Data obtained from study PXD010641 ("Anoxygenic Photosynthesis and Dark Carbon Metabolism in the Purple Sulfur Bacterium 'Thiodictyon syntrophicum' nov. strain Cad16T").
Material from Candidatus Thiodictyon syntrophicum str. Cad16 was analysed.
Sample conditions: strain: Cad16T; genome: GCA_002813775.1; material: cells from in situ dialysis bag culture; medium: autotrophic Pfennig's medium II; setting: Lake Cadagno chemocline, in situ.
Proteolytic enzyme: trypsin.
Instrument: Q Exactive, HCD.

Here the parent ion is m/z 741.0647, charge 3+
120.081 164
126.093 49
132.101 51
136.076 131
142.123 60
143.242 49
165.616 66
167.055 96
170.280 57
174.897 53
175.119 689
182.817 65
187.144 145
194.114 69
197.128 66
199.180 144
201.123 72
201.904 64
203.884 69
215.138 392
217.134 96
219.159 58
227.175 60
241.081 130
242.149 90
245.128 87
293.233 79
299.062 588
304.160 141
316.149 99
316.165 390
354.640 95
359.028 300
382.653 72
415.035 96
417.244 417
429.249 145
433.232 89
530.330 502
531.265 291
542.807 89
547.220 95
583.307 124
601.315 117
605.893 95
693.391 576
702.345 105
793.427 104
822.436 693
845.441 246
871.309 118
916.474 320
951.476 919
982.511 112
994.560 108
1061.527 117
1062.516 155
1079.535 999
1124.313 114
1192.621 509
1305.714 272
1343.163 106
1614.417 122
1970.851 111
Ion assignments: y1 +R at 175.119, y2 +E at 304.160, y3 +L at 417.244, y4 +L at 530.330, y5 +Y at 693.391, y6 +E at 822.436, y7 +E at 951.476, y8 +Q at 1079.535, y9 +I at 1192.621, y10 +L at 1305.714, b2 +IT at 215.138, b6 at 601.315, b8 +PF at 845.441, b9 +A at 916.474, y8-H2O at 1061.527, y8-NH3 at 1062.516, y8-H2O 2+ at 531.265, b2-H2O at 197.128, b6-H2O at 583.307, a2 at 187.144, int LI-CO at 199.180, int LS at 201.123, int PF-CO at 217.134, int LI at 227.175, int IQ at 242.149, int PF at 245.128, int LSD at 316.149, int APF at 316.165, int PFAL at 429.249, Imm-F at 120.081, Imm-Y at 136.076
Proposed peptides: {"ITLSDAPFALIQEEYLLER": "99%"}
Chemical formula: C102H161N23O32 | Matched intensity: 72% | Backbone bonds with an ion: 13 of 18 | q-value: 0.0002 | From protein: Heat-shock protein Hsp70 (THSYN_18600, A0A2K8UBF4) | Location: 241-259 | Organism: Candidatus Thiodictyon | Stretches of unproven order: I1-T2, L3-A6, P7-F8